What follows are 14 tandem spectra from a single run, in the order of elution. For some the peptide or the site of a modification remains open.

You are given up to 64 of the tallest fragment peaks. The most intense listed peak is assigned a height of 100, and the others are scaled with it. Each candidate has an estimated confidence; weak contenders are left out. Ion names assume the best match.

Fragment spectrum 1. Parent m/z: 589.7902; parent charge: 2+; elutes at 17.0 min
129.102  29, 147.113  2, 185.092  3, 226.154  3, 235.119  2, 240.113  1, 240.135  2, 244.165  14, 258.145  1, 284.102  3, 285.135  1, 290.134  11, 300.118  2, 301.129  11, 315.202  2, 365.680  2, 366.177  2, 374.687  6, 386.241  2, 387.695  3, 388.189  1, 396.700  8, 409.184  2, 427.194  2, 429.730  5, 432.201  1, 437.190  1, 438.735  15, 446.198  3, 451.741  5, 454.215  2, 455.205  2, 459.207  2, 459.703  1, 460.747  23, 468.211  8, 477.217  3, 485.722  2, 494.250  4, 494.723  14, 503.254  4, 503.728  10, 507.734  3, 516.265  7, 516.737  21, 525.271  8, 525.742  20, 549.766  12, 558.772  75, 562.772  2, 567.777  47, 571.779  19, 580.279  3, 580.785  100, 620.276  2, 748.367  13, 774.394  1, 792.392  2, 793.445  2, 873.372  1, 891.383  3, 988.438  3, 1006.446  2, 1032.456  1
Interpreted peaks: none made
Top candidate: no peptide assigned

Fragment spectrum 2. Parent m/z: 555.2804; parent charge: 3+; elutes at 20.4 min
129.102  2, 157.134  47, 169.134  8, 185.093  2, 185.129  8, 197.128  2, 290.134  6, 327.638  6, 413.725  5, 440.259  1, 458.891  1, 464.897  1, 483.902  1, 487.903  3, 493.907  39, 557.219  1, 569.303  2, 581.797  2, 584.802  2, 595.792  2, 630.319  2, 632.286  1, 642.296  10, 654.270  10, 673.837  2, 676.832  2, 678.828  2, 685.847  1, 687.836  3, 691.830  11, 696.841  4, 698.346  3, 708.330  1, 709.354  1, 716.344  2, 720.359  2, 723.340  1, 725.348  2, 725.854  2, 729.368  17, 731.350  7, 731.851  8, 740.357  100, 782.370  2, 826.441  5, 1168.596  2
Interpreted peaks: none made
Top candidate: no reliable match

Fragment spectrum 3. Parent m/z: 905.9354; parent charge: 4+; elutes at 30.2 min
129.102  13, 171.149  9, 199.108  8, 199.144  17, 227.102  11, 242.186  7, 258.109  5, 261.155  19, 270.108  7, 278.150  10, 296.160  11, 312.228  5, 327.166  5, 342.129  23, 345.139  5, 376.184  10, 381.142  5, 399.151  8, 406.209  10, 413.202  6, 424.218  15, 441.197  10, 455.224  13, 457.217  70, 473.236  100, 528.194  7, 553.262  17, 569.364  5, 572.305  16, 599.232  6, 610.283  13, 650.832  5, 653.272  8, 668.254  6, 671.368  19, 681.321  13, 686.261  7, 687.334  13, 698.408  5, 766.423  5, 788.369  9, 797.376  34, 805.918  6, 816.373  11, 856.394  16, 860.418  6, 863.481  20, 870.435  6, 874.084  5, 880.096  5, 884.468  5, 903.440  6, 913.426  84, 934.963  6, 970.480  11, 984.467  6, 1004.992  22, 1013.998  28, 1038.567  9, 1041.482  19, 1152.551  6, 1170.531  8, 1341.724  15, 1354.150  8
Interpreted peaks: {"y_3+": 261.16, "y_4+": 376.18, "y_5+": 473.24, "y_6+": 572.31, "y_7+": 687.33, "y_8+": 816.37, "y_9+": 913.43, "y_9++": 457.22, "y_10+": 984.47, "y_11+": 1041.48, "y_12+": 1170.53, "y_16++": 797.38, "b_2+": 199.14, "b_3+": 312.23, "b_5+": 569.36, "b_6+": 698.41, "b_8+": 884.47, "b_12+": 1341.72, "b_12++": 671.37, "b_15++": 805.92, "b_16++": 870.44, "b_17++": 934.96, "b_18++": 970.48, "b_19++": 1014.00, "b_24+++": 860.42, "b_26++": 1354.15, "y_1-H2O+": 129.10, "y_5-H2O+": 455.22, "y_16-H2O++": 788.37, "b_19-H2O++": 1004.99, "b_22-H2O++": 1152.55, "a_2+": 171.15, "int. PT": 199.11, "int. EP": 227.10, "int. IK": 242.19, "int. QE": 258.11, "int. PGD": 270.11, "int. PPT-H2O": 278.15, "int. PPT": 296.16, "int. PTQ": 327.17, "int. PED": 342.13, "int. EPGD": 399.15, "int. PPTQ": 424.22, "int. PEDV": 441.20, "int. PGDEE": 528.19, "int. PPTQE": 553.26, "int. PGDEEA": 599.23, "int. PPTQEG": 610.28}
Top candidate: VVIKEEGESKLEPGDEEASPPTQEGAPEDVPDGGK via the M+1 peak (0.99)
From protein: Filensin (BFSP1, Q06002); Organism: Bos taurus; Order taken from the database: K4-E5, G7-E8, S9-E12, P13-D15, P20-Q23, G33-K35

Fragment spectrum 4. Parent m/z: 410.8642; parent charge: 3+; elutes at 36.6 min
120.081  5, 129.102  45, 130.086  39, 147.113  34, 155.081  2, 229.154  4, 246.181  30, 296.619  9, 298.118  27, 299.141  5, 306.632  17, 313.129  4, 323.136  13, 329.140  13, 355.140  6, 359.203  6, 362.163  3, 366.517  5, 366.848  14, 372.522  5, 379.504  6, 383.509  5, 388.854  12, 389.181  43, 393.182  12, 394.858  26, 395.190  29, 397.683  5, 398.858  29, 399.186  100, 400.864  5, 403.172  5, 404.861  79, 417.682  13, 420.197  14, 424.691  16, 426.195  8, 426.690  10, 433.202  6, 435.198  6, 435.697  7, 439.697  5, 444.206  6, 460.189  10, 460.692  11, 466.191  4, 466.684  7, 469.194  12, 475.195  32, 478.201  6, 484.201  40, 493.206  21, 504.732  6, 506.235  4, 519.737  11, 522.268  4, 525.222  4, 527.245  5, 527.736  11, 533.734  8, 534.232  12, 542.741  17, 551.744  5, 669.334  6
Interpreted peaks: none made
Top candidate: not identified

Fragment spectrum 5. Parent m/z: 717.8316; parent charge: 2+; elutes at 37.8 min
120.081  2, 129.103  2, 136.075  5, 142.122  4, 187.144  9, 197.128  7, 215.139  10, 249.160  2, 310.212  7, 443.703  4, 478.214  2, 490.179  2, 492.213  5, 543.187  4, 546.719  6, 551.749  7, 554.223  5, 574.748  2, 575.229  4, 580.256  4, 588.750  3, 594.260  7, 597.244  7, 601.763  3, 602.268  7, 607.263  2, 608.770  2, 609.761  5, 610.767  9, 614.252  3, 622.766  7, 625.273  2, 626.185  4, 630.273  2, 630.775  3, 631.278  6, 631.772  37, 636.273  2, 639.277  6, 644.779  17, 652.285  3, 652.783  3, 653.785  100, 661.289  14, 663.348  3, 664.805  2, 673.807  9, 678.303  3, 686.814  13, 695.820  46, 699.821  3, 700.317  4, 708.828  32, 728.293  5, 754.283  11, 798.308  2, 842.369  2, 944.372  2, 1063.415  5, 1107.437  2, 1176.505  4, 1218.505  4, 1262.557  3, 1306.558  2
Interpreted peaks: {"y_6+": 663.35, "y_8+": 944.37, "y_9+": 1107.44, "y_9++": 554.22, "y_10++": 610.77, "y_11++": 661.29, "b_2+": 215.14, "y_1-H2O+": 129.10, "y_10-H2O++": 601.76, "y_11-H2O++": 652.29, "y_11-NH3++": 652.78, "b_2-H2O+": 197.13, "b_3-H2O+": 310.21, "a_2+": 187.14, "precursor-H2O++": 708.83, "imm F": 120.08, "imm Y": 136.08}
Top candidate: ITLYENPNFTGK and a calcium ion in place of two protons (+37.947 Da), position not fixed by the fragments (0.40)

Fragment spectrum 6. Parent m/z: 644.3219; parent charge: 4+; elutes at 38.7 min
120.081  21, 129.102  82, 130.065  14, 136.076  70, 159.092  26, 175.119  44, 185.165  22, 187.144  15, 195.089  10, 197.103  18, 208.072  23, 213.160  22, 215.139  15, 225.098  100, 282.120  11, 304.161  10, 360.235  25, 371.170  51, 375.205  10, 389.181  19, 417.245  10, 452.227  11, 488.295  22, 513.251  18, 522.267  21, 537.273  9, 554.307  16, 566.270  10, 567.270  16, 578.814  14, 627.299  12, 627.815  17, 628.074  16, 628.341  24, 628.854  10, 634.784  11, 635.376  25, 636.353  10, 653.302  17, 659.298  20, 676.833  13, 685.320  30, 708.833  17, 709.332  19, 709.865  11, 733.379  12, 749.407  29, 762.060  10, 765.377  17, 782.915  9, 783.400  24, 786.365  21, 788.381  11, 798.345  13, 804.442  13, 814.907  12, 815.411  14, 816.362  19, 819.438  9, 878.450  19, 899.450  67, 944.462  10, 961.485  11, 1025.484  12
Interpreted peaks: {"y_1+": 175.12, "y_3+": 360.24, "y_4+": 488.30, "y_6+": 749.41, "y_6++": 375.21, "y_7+": 878.45, "y_8+": 1025.48, "y_8++": 513.25, "y_10++": 659.30, "y_11++": 708.83, "y_12++": 765.38, "y_13++": 814.91, "y_21+++": 783.40, "b_2+": 225.10, "b_3+": 282.12, "b_5+": 452.23, "b_7+": 566.27, "b_8+": 653.30, "b_9+": 816.36, "b_10+": 944.46, "b_11++": 522.27, "b_12++": 578.81, "b_13++": 628.34, "y_8-CH4SO+": 961.49, "y_10-CH4SO++": 627.30, "y_11-CH4SO++": 676.83, "y_12-CH4SO++": 733.38, "y_13-CH4SO++": 782.92, "b_9-H2O+": 798.35, "a_2+": 197.10, "int. VI-CO": 185.17, "int. HG": 195.09, "int. VI": 213.16, "imm F": 120.08, "imm Y": 136.08, "b_7+ iso1": 567.27, "y_11++ iso1": 709.33, "y_13++ iso1": 815.41}
Top candidate: SHGGLGGSYKVIVYEM(ox)ENFQGKR via the M+2 peak (0.99)
From protein: Beta-crystallin B3 (CRYBB3, P19141); Organism: Bos taurus; Order taken from the database: S1-H2, G4-L5, Y14-E15, N18-F19, G21-K22

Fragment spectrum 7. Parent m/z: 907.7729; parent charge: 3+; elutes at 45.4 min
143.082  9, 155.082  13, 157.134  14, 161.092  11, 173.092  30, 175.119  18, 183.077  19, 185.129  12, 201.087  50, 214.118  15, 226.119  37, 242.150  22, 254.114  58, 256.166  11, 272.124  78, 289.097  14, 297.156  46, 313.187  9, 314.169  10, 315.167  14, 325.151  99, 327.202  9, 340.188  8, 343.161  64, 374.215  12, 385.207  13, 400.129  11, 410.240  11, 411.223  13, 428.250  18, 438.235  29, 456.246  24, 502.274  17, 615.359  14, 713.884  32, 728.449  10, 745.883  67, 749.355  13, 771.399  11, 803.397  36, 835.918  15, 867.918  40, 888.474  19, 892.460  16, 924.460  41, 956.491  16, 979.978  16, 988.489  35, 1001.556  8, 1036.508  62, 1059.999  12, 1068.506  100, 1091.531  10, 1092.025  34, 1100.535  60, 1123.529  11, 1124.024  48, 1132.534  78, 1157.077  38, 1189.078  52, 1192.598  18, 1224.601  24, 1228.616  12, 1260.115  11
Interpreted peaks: {"y_1+": 175.12, "y_3+": 374.22, "y_4+": 502.27, "y_5+": 615.36, "y_6+": 728.45, "y_7+": 888.47, "y_8+": 1001.56, "y_12++": 745.88, "y_13++": 803.40, "y_14++": 867.92, "y_15++": 924.46, "y_16++": 988.49, "y_17++": 1068.51, "y_18++": 1132.53, "y_19++": 1189.08, "y_20++": 1224.60, "y_21++": 1260.12, "b_2+": 201.09, "b_3+": 272.12, "b_4+": 343.16, "b_5+": 456.25, "y_12-CH4SO++": 713.88, "y_13-CH4SO++": 771.40, "y_14-CH4SO++": 835.92, "y_15-CH4SO++": 892.46, "y_16-CH4SO++": 956.49, "y_16-NH3++": 979.98, "y_17-CH4SO++": 1036.51, "y_17-NH3++": 1060.00, "y_18-CH4SO++": 1100.54, "y_18-H2O++": 1123.53, "y_18-NH3++": 1124.02, "y_19-CH4SO++": 1157.08, "y_20-CH4SO++": 1192.60, "b_2-H2O+": 183.08, "b_3-H2O+": 254.11, "b_4-H2O+": 325.15, "b_5-H2O+": 438.24, "a_2+": 173.09, "a_4+": 315.17, "a_5+": 428.25, "int. AA": 143.08, "int. AL-CO": 157.13, "int. AL": 185.13, "int. AAA": 214.12, "int. LQ": 242.15, "int. AAL": 256.17, "int. QC(cam)": 289.10, "int. ALQ": 313.19, "int. AAAL": 327.20}
Top candidate: EAAALQC(cam)QLEDGREM(ox)IC(cam)LLQAQR via the M+2 peak (0.99)
From protein: Filensin (BFSP1, Q06002); Organism: Bos taurus; Order taken from the database: E1-A2, G12-M15, A21-Q22

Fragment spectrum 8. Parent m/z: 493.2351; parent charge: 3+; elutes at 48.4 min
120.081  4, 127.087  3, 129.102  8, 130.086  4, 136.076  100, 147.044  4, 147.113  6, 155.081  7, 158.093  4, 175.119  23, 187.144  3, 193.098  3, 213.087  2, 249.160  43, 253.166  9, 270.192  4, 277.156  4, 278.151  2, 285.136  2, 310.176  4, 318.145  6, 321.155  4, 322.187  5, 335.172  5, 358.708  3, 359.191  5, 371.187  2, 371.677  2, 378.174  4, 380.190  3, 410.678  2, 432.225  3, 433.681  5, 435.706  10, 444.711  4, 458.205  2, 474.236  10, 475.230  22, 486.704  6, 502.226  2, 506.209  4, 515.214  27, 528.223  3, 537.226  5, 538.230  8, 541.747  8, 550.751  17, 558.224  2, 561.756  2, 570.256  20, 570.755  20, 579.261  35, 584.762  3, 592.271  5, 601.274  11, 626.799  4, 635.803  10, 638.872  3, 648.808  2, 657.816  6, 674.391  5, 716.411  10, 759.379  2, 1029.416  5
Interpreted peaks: none made
Top candidate: unknown

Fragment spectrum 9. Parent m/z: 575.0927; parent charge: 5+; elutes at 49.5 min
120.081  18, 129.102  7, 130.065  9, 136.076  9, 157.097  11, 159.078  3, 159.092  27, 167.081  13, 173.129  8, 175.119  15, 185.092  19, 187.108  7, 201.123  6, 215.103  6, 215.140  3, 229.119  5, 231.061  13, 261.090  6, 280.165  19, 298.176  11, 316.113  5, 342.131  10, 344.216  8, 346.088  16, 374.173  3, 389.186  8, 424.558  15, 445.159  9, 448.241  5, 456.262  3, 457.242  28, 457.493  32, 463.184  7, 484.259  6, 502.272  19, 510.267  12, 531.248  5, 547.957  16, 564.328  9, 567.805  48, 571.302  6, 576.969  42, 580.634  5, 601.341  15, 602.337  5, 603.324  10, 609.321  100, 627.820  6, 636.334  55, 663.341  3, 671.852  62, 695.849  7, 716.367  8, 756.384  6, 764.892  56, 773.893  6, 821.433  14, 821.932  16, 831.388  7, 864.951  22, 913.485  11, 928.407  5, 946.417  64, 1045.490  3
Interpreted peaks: {"y_1+": 175.12, "y_6++": 344.22, "y_10++": 567.81, "y_11++": 636.33, "y_11+++": 424.56, "y_12++": 671.85, "y_12+++": 448.24, "y_13++": 764.89, "y_13+++": 510.27, "y_14++": 821.43, "y_14+++": 547.96, "y_15++": 864.95, "y_15+++": 576.97, "y_16++": 913.49, "y_16+++": 609.32, "b_3+": 389.19, "b_4+": 502.27, "b_5+": 601.34, "b_6+": 716.37, "b_7+": 831.39, "b_8+": 946.42, "b_9+": 1045.49, "y_8-NH3++": 457.24, "y_11-NH3++": 627.82, "y_12-NH3++": 663.34, "y_13-NH3++": 756.38, "b_4-H2O+": 484.26, "b_8-H2O+": 928.41, "int. PS-CO": 157.10, "int. AS": 159.08, "int. PS-H2O": 167.08, "int. SL-CO": 173.13, "int. PS": 185.09, "int. SV": 187.11, "int. SL": 201.12, "int. VD": 215.10, "int. DD": 231.06, "int. ME": 261.09, "int. PSL-H2O": 280.17, "int. PSL": 298.18, "int. DDD": 346.09, "int. MEI": 374.17, "int. VDDD": 445.16, "imm F": 120.08, "imm W": 159.09, "y_14++ iso1": 821.93}
Top candidate: KMEIVDDDVPSLWAHGFQDRVASVR via the M+1 peak (0.99)
From protein: Beta-crystallin B3 (CRYBB3, P19141); Organism: Bos taurus; Order taken from the database: K1-E3, G16-D19, R20-V24

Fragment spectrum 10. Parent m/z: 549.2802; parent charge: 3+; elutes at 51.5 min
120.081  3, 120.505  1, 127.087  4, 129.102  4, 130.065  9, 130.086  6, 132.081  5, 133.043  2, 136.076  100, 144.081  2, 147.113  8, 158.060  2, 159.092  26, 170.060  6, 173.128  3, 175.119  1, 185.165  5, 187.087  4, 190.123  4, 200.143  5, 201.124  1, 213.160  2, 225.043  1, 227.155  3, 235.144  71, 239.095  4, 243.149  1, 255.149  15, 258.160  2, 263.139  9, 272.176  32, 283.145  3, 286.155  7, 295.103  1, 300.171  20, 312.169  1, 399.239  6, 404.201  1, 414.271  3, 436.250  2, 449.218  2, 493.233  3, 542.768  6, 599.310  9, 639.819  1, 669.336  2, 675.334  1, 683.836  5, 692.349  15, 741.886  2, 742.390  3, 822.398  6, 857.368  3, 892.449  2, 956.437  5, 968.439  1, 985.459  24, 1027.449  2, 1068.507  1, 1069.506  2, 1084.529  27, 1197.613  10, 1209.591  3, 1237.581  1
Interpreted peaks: {"y_1+": 147.11, "y_4+": 414.27, "y_7+": 822.40, "y_8+": 985.46, "y_8++": 493.23, "y_9+": 1084.53, "y_9++": 542.77, "y_10+": 1197.61, "y_10++": 599.31, "y_11++": 692.35, "y_12++": 741.89, "b_2+": 263.14, "b_3+": 449.22, "y_1-H2O+": 129.10, "y_1-NH3+": 130.09, "y_8-NH3+": 968.44, "y_11-NH3++": 683.84, "a_2+": 235.14, "int. LV-CO": 185.17, "int. LV": 213.16, "int. VW-CO": 258.16, "int. WL-CO": 272.18, "int. VW": 286.16, "int. WL": 300.17, "int. VWL": 399.24, "imm Y": 136.08, "imm W": 159.09, "y_12++ iso1": 742.39}
Top candidate: YVWLVYEQEGPLK and a sodium ion in place of a proton (+21.982 Da), position not fixed by the fragments (0.90)
From protein: Phosphatidylethanolamine-binding protein 1 (PEBP1, P13696); Organism: Bos taurus

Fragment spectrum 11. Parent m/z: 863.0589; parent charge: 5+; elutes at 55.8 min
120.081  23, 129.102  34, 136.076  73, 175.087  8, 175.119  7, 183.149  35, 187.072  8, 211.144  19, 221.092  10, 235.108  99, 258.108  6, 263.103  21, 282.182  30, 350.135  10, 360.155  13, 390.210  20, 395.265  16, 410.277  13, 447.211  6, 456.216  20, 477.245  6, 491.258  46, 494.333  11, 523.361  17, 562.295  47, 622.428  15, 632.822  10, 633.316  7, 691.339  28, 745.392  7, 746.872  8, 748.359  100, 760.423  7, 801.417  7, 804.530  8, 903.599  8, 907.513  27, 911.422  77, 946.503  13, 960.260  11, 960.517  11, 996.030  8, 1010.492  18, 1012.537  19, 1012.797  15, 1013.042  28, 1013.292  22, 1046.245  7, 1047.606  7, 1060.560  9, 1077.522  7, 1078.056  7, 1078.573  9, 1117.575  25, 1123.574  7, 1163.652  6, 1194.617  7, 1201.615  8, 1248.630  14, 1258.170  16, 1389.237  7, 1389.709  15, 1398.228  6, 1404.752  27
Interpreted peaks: {"y_1+": 175.12, "y_3+": 390.21, "y_4+": 491.26, "y_5+": 562.30, "y_6+": 691.34, "y_7+": 748.36, "y_8+": 911.42, "y_8++": 456.22, "y_9+": 1010.49, "y_10+": 1123.57, "y_11+": 1194.62, "y_13+": 1404.75, "y_17++": 907.51, "y_22++": 1163.65, "b_2+": 263.10, "b_3+": 360.16, "b_23++": 1248.63, "y_8-H2O++": 447.21, "a_2+": 235.11, "int. PI-CO": 183.15, "int. GE": 187.07, "int. PI": 211.14, "int. YG": 221.09, "int. GEA": 258.11, "int. PIA": 282.18, "int. YGE": 350.14, "int. PLAL": 395.27, "int. PALK": 410.28, "int. PLALV": 494.33, "imm F": 120.08, "imm Y": 136.08}
Top candidate: DFPIANGERQSPVDIDTKAVVQDPALKPLALVYGEATSQR via the M+2 peak (0.80); else DFPIAN(deam)GERQSPVDIDTKAVVQDPALKPLALVYGEATSQR via the M+1 peak (0.10)
Either deamidation, or the instrument picked a heavier isotope.
From protein: Carbonic anhydrase (CA2, F1N0H3); Organism: Bos taurus

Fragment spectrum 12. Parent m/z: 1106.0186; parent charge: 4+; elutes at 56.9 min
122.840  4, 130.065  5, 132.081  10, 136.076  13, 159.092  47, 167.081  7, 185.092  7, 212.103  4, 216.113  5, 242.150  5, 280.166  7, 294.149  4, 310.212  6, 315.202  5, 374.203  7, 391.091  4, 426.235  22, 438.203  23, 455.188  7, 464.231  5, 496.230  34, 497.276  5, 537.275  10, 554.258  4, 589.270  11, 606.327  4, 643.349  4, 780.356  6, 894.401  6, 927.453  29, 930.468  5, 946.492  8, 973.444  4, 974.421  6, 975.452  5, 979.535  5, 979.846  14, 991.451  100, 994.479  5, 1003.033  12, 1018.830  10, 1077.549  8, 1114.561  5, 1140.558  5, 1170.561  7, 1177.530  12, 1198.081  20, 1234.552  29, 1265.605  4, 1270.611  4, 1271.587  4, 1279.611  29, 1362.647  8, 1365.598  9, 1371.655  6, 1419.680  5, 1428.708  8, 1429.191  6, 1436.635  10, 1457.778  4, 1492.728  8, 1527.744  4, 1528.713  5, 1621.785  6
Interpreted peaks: {"y_2+": 294.15, "y_4+": 438.20, "y_5+": 537.28, "y_7+": 780.36, "y_8+": 894.40, "y_9+": 991.45, "y_9++": 496.23, "y_10+": 1177.53, "y_10++": 589.27, "y_11+": 1234.55, "y_12+": 1365.60, "y_13+": 1436.64, "b_15++": 946.49, "b_16++": 1003.03, "b_18++": 1140.56, "b_19++": 1198.08, "b_20++": 1279.61, "b_22++": 1371.66, "b_25++": 1527.74, "b_25+++": 1018.83, "b_27++": 1621.79, "y_4-CH4SO+": 374.20, "y_9-CH4SO+": 927.45, "y_9-H2O+": 973.44, "y_9-NH3+": 974.42, "y_9-CH4SO++": 464.23, "y_11-CH4SO+": 1170.56, "b_3-H2O+": 310.21, "b_20-H2O++": 1270.61, "b_22-H2O++": 1362.65, "b_23-NH3++": 1419.68, "int. PS-H2O": 167.08, "int. PS": 185.09, "int. PN": 212.10, "int. LQ": 242.15, "int. C(cam)DD": 391.09, "int. PSLQ": 426.24, "int. PNNE": 455.19, "int. PSLQA": 497.28, "int. PNNEV": 554.26, "imm Y": 136.08, "imm W": 159.09}
Top candidate: ITIFEKENFIGRQWEIC(cam)DDYPSLQAMGWPNNEVGSM(ox)K via the M+2 peak (0.85)
From protein: Beta-crystallin A3 (CRYBA1, P11843); Organism: Bos taurus; Order taken from the database: I1-E15, C17-D18, P21-S22, L23-Q24, N31-E32, G34-S35, M36-K37

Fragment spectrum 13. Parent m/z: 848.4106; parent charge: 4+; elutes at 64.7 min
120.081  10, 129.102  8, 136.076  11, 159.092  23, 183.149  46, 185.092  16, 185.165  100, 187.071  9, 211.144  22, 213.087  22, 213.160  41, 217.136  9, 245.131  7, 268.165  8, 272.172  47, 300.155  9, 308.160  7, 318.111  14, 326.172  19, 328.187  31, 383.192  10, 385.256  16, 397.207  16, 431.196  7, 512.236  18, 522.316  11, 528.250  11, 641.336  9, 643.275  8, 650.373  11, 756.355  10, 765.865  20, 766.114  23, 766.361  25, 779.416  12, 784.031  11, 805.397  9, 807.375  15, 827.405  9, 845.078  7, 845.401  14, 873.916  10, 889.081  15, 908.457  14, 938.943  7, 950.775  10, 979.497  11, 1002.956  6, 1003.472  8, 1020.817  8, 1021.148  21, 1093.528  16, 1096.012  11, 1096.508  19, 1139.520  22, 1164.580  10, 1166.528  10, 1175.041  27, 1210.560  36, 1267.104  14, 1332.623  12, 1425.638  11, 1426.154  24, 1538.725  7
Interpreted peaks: {"y_2+": 272.17, "y_3+": 385.26, "y_4+": 522.32, "y_5+": 650.37, "y_6+": 779.42, "y_7+": 908.46, "y_8+": 979.50, "y_9+": 1093.53, "y_10+": 1164.58, "y_13+": 1538.73, "y_14++": 805.40, "y_15++": 873.92, "y_17++": 1002.96, "y_18++": 1096.01, "y_19++": 1139.52, "y_20++": 1175.04, "y_21++": 1210.56, "y_21+++": 807.38, "y_22++": 1267.10, "y_22+++": 845.08, "y_23++": 1332.62, "y_25++": 1425.64, "y_25+++": 950.78, "y_27+++": 1020.82, "y_27++++": 765.87, "b_2+": 213.16, "b_3+": 328.19, "y_20-NH3++": 1166.53, "a_2+": 185.17, "int. PL-CO": 183.15, "int. DP-CO": 185.09, "int. GE": 187.07, "int. PL": 211.14, "int. DP": 213.09, "int. ML-CO": 217.14, "int. ML": 245.13, "int. PLG": 268.17, "int. LGE": 300.16, "int. GEM": 318.11, "int. DPL": 326.17, "int. DPLG": 383.19, "int. PLGE": 397.21, "int. LGEM": 431.20, "int. PLGEM": 528.25, "int. PLGEML": 641.34, "imm W": 159.09, "y_27++++ iso1": 766.11, "y_27++++ iso2": 766.36, "y_27+++ iso1": 1021.15, "y_18++ iso1": 1096.51}
Top candidate: LVDPLGEMLAASWEEHATC(cam)LANAEEQHLPR via the M+3 peak (0.99)
From protein: Phosphoacetylglucosamine mutase (PGM3, A0A3Q1LUV2); Organism: Bos taurus; Order taken from the database: L1-V2, P4-L5, G6-E7, T18-L20, P29-R30

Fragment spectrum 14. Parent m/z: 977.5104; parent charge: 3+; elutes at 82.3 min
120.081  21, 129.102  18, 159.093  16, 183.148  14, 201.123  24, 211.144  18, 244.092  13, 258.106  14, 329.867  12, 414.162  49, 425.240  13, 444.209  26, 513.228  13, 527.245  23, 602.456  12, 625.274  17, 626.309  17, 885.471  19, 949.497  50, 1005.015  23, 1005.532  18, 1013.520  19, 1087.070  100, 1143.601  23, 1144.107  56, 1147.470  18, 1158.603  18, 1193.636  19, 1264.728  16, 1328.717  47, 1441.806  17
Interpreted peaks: {"y_5+": 625.27, "y_10+": 1158.60, "y_12+": 1328.72, "y_13+": 1441.81, "y_17++": 885.47, "y_19++": 949.50, "y_20++": 1013.52, "y_21++": 1087.07, "y_22++": 1143.60, "b_2+": 201.12, "b_4+": 444.21, "y_1-H2O+": 129.10, "y_20-NH3++": 1005.02, "b_5-H2O+": 527.25, "b_6-H2O+": 626.31, "b_23-H2O++": 1144.11, "int. DQ": 244.09, "int. AGE": 258.11, "imm F": 120.08}
Top candidate: LSDQTVLFQGAGEAALGIAHLIVM(ox)AMEK via the M+1 peak (0.45); else LSDQTVLFQGAGEAALGIAHLIVMAM(ox)EK via the M+1 peak (0.40)
The peaks do not settle the modification site.
From protein: Malic enzyme (ME1, B8Y898); Organism: Bos taurus

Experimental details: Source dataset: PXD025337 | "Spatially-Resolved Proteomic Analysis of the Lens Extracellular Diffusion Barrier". Species of origin: Bos taurus. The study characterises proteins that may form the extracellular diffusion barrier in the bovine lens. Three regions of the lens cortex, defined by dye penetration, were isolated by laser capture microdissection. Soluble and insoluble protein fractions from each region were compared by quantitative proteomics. Sample conditions: material: lens cortex (laser capture microdissected). Protein digestion was performed with trypsin. Acquired on Q Exactive Plus with HCD.